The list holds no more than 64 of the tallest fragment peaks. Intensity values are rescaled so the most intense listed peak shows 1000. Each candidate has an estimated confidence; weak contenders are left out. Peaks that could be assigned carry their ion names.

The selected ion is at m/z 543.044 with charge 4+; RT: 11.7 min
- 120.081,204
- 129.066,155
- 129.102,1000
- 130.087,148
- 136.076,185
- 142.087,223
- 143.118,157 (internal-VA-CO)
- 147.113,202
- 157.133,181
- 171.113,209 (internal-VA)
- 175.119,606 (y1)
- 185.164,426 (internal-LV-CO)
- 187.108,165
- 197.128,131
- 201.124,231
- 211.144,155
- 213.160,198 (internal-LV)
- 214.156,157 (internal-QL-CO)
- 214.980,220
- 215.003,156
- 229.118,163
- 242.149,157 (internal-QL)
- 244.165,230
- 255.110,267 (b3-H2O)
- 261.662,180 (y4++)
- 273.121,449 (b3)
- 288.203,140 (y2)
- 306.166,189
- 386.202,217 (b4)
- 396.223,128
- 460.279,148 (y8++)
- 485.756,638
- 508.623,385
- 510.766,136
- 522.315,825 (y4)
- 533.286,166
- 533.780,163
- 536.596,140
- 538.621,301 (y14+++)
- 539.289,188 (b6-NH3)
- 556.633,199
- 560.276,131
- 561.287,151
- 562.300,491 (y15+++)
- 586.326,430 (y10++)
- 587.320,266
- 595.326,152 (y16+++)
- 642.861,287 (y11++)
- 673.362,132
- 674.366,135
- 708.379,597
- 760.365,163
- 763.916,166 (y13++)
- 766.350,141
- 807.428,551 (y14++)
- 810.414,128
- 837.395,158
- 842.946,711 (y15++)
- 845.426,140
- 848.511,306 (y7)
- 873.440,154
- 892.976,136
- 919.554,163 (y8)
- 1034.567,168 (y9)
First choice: GSQLVASNQLHDAPTKPHIR [very strong, 99%]
PTMs: none
Calculated monoisotopic mass: 2168.1450 Da
Intensity explained: 49%
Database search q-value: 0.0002
From protein: Sialoadhesin (Siglec1, Q62230)
Species: Mus musculus
Measured neutral mass: 2168.147 Da
Order not fixed by the main ion series: G1-Q3, N8-Q9, P14-K16, P17-H18

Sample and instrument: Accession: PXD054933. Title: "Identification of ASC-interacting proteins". The biological material was derived from Mus musculus. Experimental condition: material: bone marrow-derived macrophages; genotype: wild type; treatment: LPS plus ATP; dose: LPS 500 ng/mL, ATP 5 mM; extract: anti-ASC immunoprecipitation. The proteins had been digested by trypsin. Instrument = Q Exactive HF; fragmentation = HCD.